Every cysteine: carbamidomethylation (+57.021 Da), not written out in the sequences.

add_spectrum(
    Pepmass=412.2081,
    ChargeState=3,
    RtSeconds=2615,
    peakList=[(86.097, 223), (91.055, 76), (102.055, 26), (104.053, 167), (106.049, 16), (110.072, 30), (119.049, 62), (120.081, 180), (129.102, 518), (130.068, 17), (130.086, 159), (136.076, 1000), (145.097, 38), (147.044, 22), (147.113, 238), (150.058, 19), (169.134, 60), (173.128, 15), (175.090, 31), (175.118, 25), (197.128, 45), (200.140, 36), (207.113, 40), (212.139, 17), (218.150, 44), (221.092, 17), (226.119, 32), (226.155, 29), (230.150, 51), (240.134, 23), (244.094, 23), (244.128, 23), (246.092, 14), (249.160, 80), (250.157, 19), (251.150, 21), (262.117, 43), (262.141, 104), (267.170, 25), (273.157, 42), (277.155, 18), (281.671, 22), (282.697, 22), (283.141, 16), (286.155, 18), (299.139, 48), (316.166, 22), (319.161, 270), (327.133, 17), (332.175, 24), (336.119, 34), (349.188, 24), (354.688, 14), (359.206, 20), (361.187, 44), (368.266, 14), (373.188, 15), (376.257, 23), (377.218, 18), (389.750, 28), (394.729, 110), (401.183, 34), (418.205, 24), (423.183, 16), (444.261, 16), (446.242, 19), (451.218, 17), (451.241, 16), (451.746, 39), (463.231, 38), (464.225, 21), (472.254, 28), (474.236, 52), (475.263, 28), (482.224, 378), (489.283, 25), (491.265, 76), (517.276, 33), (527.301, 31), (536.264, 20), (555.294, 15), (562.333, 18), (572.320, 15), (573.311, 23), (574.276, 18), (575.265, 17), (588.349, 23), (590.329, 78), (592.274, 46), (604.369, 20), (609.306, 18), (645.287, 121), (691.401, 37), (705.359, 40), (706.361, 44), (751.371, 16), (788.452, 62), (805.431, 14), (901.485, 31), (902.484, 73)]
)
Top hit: TKFNVYYGDK (confidence 0.99)
Elemental formula: C58H83N13O17
Explained intensity: 58%
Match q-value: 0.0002
Source protein: DKNYY family protein (PBR_1896, D8DUZ0)
Taxon: Segatella baroniae
Explained peaks:
ion	m/z
immonium F	120.081
y1-H2O	129.102
y1-NH3	130.086
immonium Y	136.076
y1	147.113
b2-H2O	212.139
int. YG	221.092
b2	230.150
y2-H2O	244.128
int. FN	262.117
y2	262.141
int. YY-CO	299.139
y3	319.161
int. YY	327.133
int. YGD	336.119
b3-H2O	359.206
int. FNV	361.187
b3	377.218
b4-NH3	474.236
y4	482.224
int. KFNV	489.283
b4	491.265
a5	562.333
b5-H2O	572.320
b5	590.329
y5	645.287

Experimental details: Taxonomy: Segatella baroniae B14. Sample conditions: strain: B14; material: cells; medium: M2-B. Proteolysis: trypsin. The peptide ions were fragmented by HCD; the mass spectrometer was Q Exactive HF.